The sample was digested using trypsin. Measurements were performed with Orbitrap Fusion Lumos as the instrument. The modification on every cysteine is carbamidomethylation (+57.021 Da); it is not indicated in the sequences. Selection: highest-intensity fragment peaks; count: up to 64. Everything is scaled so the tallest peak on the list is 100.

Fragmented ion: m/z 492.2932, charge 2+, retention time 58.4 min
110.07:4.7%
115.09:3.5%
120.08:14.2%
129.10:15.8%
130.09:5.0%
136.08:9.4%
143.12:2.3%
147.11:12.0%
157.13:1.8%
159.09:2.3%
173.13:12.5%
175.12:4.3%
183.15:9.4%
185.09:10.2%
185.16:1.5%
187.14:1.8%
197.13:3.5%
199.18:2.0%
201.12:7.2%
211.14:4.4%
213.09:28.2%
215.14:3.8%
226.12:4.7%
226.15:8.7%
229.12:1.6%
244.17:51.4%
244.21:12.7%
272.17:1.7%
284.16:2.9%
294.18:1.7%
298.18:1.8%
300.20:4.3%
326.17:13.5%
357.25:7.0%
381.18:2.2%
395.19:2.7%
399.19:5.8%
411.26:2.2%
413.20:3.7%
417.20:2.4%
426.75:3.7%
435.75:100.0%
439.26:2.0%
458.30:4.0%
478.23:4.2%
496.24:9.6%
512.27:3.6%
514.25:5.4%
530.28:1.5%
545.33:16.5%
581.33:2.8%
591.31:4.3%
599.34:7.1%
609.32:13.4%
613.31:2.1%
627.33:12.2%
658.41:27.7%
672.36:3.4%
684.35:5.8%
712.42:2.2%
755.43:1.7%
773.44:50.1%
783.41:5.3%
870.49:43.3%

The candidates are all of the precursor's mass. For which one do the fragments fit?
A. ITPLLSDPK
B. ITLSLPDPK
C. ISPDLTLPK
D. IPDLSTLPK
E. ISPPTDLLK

IPDLSTLPK, option D. Count the b and y ions that match: 5 for A, 5 for B, 10 for C, 13 for D and 5 for E.

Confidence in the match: confident
Matched peaks: 147.11 = y1 | 244.17 = y2 | 357.25 = y3 | 458.30 = y4 | 545.33 = y5 | 658.41 = y6 | 773.44 = y7 | 870.49 = y8 | 435.75 = y8^2 | 211.14 = b2 | 326.17 = b3 | 439.26 = b4 | 627.33 = b6 | 129.10 = y1-18 | 130.09 = y1-17 | 226.15 = y2-18 | 755.43 = y7-18 | 426.75 = y8-18^2 | 609.32 = b6-18 | 183.15 = a2 | 298.18 = a3 | 411.26 = a4 | 599.34 = a6 | 173.13 = internal LS-28 | 185.09 = internal PD-28 | 187.14 = internal TL-28 | 197.13 = internal TL-18 | 201.12 = internal LS | 213.09 = internal PD | 215.14 = internal TL | 229.12 = internal DL | 413.20 = internal PDLS | 417.20 = internal DLST | 514.25 = internal PDLST